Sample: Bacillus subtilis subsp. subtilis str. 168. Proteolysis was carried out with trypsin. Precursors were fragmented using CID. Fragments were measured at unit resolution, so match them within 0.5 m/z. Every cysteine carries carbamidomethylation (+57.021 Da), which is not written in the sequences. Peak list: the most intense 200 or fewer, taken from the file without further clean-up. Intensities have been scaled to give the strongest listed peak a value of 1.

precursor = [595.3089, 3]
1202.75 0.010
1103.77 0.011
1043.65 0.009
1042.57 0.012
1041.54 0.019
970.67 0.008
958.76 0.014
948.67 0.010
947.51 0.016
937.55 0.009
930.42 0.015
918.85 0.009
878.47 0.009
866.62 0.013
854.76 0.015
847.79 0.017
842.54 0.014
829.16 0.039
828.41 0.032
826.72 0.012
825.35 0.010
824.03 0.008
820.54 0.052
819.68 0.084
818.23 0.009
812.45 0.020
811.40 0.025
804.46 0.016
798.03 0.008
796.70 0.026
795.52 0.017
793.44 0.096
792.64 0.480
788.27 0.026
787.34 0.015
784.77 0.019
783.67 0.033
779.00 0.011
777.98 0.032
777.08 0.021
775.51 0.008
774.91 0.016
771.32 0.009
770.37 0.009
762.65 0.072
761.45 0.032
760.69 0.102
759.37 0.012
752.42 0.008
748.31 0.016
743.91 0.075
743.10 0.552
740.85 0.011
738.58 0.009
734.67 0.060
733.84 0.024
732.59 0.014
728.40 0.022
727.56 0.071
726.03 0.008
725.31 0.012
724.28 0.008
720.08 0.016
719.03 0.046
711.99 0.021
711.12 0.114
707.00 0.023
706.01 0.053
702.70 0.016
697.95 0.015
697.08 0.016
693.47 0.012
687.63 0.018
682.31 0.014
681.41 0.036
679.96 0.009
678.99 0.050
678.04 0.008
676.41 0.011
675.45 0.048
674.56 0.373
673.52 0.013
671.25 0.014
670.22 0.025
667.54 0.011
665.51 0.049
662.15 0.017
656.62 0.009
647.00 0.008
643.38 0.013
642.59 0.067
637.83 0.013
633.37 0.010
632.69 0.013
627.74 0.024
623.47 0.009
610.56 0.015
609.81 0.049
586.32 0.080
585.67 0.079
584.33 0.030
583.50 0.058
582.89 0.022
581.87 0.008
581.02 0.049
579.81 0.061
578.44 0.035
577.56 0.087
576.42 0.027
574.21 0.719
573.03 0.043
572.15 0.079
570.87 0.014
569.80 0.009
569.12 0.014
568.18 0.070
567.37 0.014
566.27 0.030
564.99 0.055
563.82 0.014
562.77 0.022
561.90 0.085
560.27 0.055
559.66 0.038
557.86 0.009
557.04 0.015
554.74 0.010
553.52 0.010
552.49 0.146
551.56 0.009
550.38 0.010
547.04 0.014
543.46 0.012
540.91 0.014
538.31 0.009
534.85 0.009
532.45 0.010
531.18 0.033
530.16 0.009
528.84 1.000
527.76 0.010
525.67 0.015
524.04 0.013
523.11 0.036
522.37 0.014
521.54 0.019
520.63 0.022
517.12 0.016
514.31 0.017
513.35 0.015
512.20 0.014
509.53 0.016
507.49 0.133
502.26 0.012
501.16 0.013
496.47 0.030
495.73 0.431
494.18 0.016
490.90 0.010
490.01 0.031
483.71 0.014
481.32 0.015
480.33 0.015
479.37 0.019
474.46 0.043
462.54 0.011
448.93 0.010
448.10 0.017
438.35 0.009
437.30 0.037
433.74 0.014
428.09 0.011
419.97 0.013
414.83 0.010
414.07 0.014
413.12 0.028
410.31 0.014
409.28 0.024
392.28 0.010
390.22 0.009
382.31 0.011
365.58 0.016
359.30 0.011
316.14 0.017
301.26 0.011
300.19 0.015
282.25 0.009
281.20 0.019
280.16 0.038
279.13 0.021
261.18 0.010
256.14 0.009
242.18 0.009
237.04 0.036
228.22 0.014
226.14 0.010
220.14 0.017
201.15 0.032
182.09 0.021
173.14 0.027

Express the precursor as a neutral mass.
1782.905 Da, which is the difference m/z − 1.00728 multiplied by 3.

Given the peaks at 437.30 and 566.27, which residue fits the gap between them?
The spacing comes out at 128.97. That corresponds to glutamate (E), residue mass 129.04.

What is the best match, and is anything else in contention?
TVVHEDNAAIRGM[+15.9949]INK [near certain, 99%]

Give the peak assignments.
173.14 → a2
201.15 → b2
437.30 → b4
438.35 → b4+i
495.73 → y9^2 or y13^3
528.84 → y14^3
552.49 → y10^2
561.90 → y15^3
566.27 → b5
567.37 → b5+i
609.81 → y11^2
674.56 → y12^2
681.41 → b6
682.31 → b6+i
706.01 → b13^2
743.10 → y13^2
792.64 → y14^2
819.68 → b15^2

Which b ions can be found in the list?
b2, b4, b5, b6, b13 and b15.